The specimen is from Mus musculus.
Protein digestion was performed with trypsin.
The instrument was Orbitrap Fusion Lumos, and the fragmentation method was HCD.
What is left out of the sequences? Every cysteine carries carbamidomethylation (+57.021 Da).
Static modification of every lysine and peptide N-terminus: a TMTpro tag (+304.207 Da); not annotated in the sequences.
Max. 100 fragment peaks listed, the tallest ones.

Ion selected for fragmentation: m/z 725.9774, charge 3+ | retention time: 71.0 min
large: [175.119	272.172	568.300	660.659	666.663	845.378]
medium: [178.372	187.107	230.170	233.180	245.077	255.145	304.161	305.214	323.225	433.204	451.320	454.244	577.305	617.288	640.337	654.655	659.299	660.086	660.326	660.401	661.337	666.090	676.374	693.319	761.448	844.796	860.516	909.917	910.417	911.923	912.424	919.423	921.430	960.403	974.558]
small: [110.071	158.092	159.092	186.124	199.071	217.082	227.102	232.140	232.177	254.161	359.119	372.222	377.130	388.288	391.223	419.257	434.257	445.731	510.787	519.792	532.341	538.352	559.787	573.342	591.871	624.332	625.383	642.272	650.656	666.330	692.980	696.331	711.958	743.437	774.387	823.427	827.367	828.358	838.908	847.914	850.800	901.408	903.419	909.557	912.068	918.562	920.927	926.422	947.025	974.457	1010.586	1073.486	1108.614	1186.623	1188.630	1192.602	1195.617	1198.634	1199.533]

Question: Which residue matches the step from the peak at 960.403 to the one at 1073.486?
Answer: The gap is 113.083, which matches leucine or isoleucine (L/I), residue mass 113.084.

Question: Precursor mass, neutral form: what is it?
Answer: 2174.910 Da, obtained as 3 × (m/z − 1.00728).

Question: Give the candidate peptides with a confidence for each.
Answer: GHGS[Phospho]RGS[Phospho]LDWPEEER
Reliability: 0.98

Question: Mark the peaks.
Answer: 845.378 y6, 175.119 y1, 304.161 y2, 693.319 prec-H3PO4+++, 659.299 y5, 305.214 tag ion, 617.288 b9-H3PO4++, 960.403 y7, 433.204 y3, 1073.486 y8, 827.367 y6-H2O, 1199.533 y10-H3PO4, 110.071 immonium H, 158.092 y1-NH3, 159.092 immonium W, 642.272 y5-NH3, 828.358 y6-NH3, 391.223 b5-H3PO4++
Probable second peptide in the scan: NLQTVNVDEN (2+), giving 377.130 y3, 532.341 b2, 660.401 b3, 761.448 b4, 860.516 b5, 974.558 b6